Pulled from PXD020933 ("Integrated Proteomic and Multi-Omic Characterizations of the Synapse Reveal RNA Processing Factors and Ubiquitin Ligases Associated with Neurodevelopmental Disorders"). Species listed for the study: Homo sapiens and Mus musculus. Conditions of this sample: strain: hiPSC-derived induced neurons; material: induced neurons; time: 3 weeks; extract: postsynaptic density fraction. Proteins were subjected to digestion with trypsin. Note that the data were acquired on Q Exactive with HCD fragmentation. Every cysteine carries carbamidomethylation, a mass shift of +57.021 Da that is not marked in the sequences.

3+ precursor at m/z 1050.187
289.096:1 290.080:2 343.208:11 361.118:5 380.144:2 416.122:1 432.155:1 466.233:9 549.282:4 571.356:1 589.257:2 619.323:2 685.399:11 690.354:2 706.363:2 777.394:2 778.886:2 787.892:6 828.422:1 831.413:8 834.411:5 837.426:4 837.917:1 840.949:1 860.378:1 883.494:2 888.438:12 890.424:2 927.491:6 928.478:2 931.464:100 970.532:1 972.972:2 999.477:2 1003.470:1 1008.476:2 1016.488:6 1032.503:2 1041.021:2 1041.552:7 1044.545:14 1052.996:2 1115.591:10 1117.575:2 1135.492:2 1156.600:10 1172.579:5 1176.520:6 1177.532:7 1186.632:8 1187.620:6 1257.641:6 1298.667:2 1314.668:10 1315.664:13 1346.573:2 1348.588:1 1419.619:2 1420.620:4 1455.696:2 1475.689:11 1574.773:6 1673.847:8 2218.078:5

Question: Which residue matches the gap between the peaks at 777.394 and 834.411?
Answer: Gap 57.017: glycine (G), residue mass 57.021.

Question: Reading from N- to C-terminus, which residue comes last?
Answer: Arginine, i.e. R.

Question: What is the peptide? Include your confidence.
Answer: {"RLTISNPTSADTGPYVCEAALPGSAFEPAR": "99%"}

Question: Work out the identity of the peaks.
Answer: {"int. CE": 290.080, "y3": 343.208, "int. CEA": 361.118, "int. CEAA": 432.155, "y9^2": 466.233, "y11-18^2": 549.282, "b5": 571.356, "int. PGSAFE": 589.257, "y5": 619.323, "b6": 685.399, "y6": 690.354, "b14^2": 706.363, "y7": 777.394, "b15-18^2": 778.886, "b15^2": 787.892, "b16-18^2": 828.422, "y8": 834.411, "b16^2": 837.426, "b8": 883.494, "y9": 931.464, "b9": 970.532, "b18-18^2": 972.972, "b19-18^2": 1008.476, "y10": 1044.545, "b20^2": 1052.996, "y11": 1115.591, "b11": 1156.600, "y12": 1186.632, "b12": 1257.641, "b13": 1314.668, "y13": 1315.664, "y14": 1475.689, "b15": 1574.773, "b16": 1673.847, "b21": 2218.078}

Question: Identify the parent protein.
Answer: Protein sidekick-1 (SDK1, Q7Z5N4, Homo sapiens), residues 346 to 375.

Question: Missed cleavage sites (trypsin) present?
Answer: 1 skipped, after R1.

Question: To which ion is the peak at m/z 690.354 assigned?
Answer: The peak at m/z 690.354 comes from y6, that is, the last 6 residues (AFEPAR), charge 1+.